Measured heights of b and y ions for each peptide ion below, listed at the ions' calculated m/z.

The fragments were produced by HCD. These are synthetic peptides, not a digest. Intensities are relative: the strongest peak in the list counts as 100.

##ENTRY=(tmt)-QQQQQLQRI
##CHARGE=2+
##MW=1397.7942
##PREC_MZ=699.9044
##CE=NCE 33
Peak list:
(634.357;100) = b8^2,
(358.229;75) = b1,
(870.463;54) = b5,
(1041.580;48) = y8,
(742.405;43) = b4,
(614.346;42) = b3,
(486.287;38) = b2,
(983.547;38) = b6,
(913.521;25) = y7,
(416.262;20) = y3,
(785.463;19) = y6,
(657.404;18) = y5,
(1111.606;18) = b7,
(288.203;17) = y2,
(529.346;16) = y4,
(132.102;2) = y1

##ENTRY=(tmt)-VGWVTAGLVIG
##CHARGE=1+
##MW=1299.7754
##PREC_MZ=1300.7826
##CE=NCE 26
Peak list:
(1112.667;100) = b9,
(1225.751;72) = b10,
(1013.598;61) = b8,
(843.493;29) = b6,
(671.408;26) = b4,
(900.514;22) = b7,
(772.456;21) = b5,
(572.339;12) = b3,
(329.239;4) = b1,
(386.260;2) = b2,
(972.551;1) = y10

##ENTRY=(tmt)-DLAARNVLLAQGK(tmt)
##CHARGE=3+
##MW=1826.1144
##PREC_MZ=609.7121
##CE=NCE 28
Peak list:
(632.393;100) = y4,
(741.970;73) = y12^2,
(433.297;72) = y2,
(561.356;68) = y3,
(745.477;60) = y5,
(598.372;55) = b9^2,
(345.197;43) = b1,
(541.830;41) = b8^2,
(633.890;41) = b10^2,
(378.732;33) = b5^2,
(697.919;32) = b11^2,
(858.561;29) = y6,
(376.276;28) = y1,
(485.288;28) = b7^2,
(529.318;28) = b3,
(435.753;24) = b6^2,
(685.427;23) = y11^2,
(600.355;17) = b4,
(1071.672;15) = y8,
(1082.652;15) = b8,
(458.281;12) = b2,
(957.629;12) = y7,
(1195.736;12) = b9,
(1266.773;11) = b10,
(726.430;6) = b12^2,
(969.568;5) = b7,
(1394.832;4) = b11,
(373.242;3) = y5^2

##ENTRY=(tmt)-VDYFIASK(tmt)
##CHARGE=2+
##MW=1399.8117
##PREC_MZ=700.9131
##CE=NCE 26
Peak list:
(444.266;100) = b2,
(957.561;82) = y6,
(534.345;41) = y3,
(1072.588;40) = y7,
(329.239;38) = b1,
(794.497;30) = y5,
(867.481;30) = b5,
(754.397;28) = b4,
(607.329;27) = b3,
(647.429;25) = y4,
(463.308;23) = y2,
(938.518;22) = b6,
(376.276;15) = y1,
(1025.551;5) = b7

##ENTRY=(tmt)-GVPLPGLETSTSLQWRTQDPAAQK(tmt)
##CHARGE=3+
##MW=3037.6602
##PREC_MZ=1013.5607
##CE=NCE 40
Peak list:
(386.260;100) = b2,
(287.192;91) = b1,
(743.461;89) = y5,
(376.276;41) = y1,
(596.397;38) = b4,
(575.371;19) = y3,
(504.334;17) = y2,
(483.313;16) = b3,
(288.189;11) = y3^2,
(1222.143;9) = y20^2,
(750.471;8) = b6,
(1148.610;7) = b19^2,
(858.488;6) = y6,
(863.555;6) = b7,
(646.409;5) = y4,
(1087.594;5) = y8,
(1088.563;5) = y17^2,
(715.391;3) = y10^2,
(779.420;3) = y11^2,
(1173.616;3) = y19^2

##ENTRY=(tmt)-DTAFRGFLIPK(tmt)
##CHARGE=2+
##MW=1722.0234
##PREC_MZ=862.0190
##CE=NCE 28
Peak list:
(473.328;100) = y2,
(689.924;93) = y10^2,
(1250.709;30) = b9,
(376.276;11) = y1,
(1137.625;10) = b8,
(903.586;9) = y6,
(345.197;8) = b1,
(586.413;8) = y3,
(625.858;8) = b9^2,
(820.451;8) = b5,
(569.316;6) = b8^2,
(517.282;5) = b3,
(664.350;5) = b4,
(1378.841;5) = y10,
(446.245;4) = b2,
(674.385;4) = b10^2,
(639.400;3) = y9^2,
(699.497;3) = y4,
(1024.541;3) = b7,
(530.347;2) = y7^2,
(603.882;2) = y8^2,
(846.565;2) = y5,
(877.473;2) = b6,
(1277.793;2) = y9,
(512.774;1) = b7^2,
(1347.762;1) = b10

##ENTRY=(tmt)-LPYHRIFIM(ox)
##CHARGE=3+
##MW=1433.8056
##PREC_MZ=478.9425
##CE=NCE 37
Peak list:
(448.769;100) = b5^2,
(578.845;99) = b7^2,
(343.254;86) = b1,
(166.053;54) = y1,
(505.311;45) = b6^2,
(603.370;33) = b3,
(635.387;8) = b8^2,
(370.718;7) = b4^2,
(740.429;7) = b4,
(279.137;6) = y2,
(695.391;5) = y5,
(832.450;5) = y6,
(440.307;4) = b2,
(1156.683;3) = b7

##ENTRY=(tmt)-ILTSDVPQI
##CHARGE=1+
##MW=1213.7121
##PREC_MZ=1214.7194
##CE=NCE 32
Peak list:
(759.445;100) = b5,
(858.513;42) = b6,
(343.254;15) = b1,
(456.338;11) = b2,
(357.213;9) = y3,
(557.386;9) = b3,
(644.418;5) = b4,
(1083.625;4) = b8,
(955.566;2) = b7,
(260.160;1) = y2

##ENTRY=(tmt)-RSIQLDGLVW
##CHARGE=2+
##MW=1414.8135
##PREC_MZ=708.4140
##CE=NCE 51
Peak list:
(942.557;100) = b6,
(471.782;77) = b6^2,
(205.097;45) = y1,
(586.387;43) = b3,
(714.446;39) = b4,
(999.578;27) = b7,
(386.271;24) = b1,
(473.303;16) = b2,
(414.269;12) = b5^2,
(500.293;10) = b7^2,
(827.530;10) = b5,
(304.166;5) = y2

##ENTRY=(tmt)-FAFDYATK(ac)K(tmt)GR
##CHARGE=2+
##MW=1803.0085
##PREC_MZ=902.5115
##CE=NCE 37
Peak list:
(377.239;100) = b1,
(710.371;100) = b4,
(1094.652;94) = y7,
(448.276;61) = b2,
(547.830;43) = y7^2,
(175.119;35) = y1,
(595.344;27) = b3,
(1427.784;20) = y10,
(931.589;19) = y6,
(1356.747;18) = y9,
(589.398;16) = y3,
(873.434;13) = b5,
(944.472;12) = b6,
(1209.679;11) = y8,
(1629.904;11) = b10,
(232.140;10) = y2,
(860.552;10) = y5

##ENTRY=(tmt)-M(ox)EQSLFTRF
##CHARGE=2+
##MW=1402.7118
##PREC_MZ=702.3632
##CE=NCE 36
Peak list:
(770.420;100) = y6,
(1027.521;47) = y8,
(570.303;35) = y4,
(898.478;35) = y7,
(834.423;24) = b5,
(721.339;21) = b4,
(683.388;15) = y5,
(322.187;12) = y2,
(423.235;12) = y3,
(377.206;9) = b1,
(619.824;9) = b8^2,
(634.307;9) = b3,
(981.491;9) = b6,
(1082.539;9) = b7,
(166.086;6) = y1,
(506.248;6) = b2

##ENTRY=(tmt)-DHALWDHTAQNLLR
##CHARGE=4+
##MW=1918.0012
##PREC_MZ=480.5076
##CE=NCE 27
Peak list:
(241.632;100) = b2^2,
(482.256;92) = b2,
(277.150;79) = b3^2,
(627.323;70) = y10^2,
(643.389;55) = y5,
(553.293;54) = b3,
(515.330;44) = y4,
(683.865;44) = y11^2,
(714.426;42) = y6,
(402.535;35) = b8^3,
(368.852;29) = b7^3,
(552.775;29) = b7^2,
(484.245;27) = b6^2,
(333.692;25) = b4^2,
(288.203;24) = y2,
(175.119;20) = y1,
(815.473;20) = y7,
(345.197;18) = b1,
(534.283;18) = y9^2,
(719.383;18) = y12^2,
(401.287;16) = y3,
(426.214;15) = b9^3,
(759.868;13) = b11^2,
(468.900;11) = b10^3,
(666.377;11) = b4,
(506.914;10) = b11^3,
(638.817;10) = b9^2,
(702.847;9) = b10^2,
(603.299;8) = b8^2,
(967.484;8) = b6,
(408.240;6) = y7^2,
(582.304;4) = b13^3,
(322.198;3) = y5^2,
(357.716;3) = y6^2,
(426.732;3) = b5^2,
(456.246;3) = y11^3,
(952.532;3) = y8,
(1067.559;3) = y9,
(258.169;2) = y4^2,
(852.457;2) = b5,
(201.147;1) = y3^2

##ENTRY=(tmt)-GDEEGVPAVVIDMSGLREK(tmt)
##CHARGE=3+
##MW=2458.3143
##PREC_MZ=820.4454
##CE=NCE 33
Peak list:
(816.394;100) = b6,
(525.302;85) = y7^2,
(822.471;49) = y13^2,
(717.325;46) = b5,
(376.276;39) = y1,
(402.219;29) = b2,
(1643.935;28) = y13,
(984.484;27) = b8,
(1164.624;23) = y8,
(1049.598;19) = y7,
(1083.552;19) = b9,
(1277.708;19) = y9,
(1410.731;18) = b12,
(660.304;16) = b4,
(1376.777;16) = y10,
(531.261;15) = b3,
(505.318;13) = y2,
(1182.620;13) = b10,
(900.516;11) = y15^2,
(639.358;9) = y9^2,
(1029.559;9) = y17^2,
(287.192;8) = b1,
(738.426;8) = y11^2,
(918.557;8) = y6,
(582.816;6) = y8^2,
(688.892;6) = y10^2,
(872.005;6) = y14^2,
(331.213;5) = y3^2,
(965.037;5) = y16^2,
(1042.530;5) = b18^2,
(1475.845;5) = y11,
(913.446;4) = b7,
(978.009;4) = b17^2,
(1546.882;4) = y12,
(387.755;3) = y4^2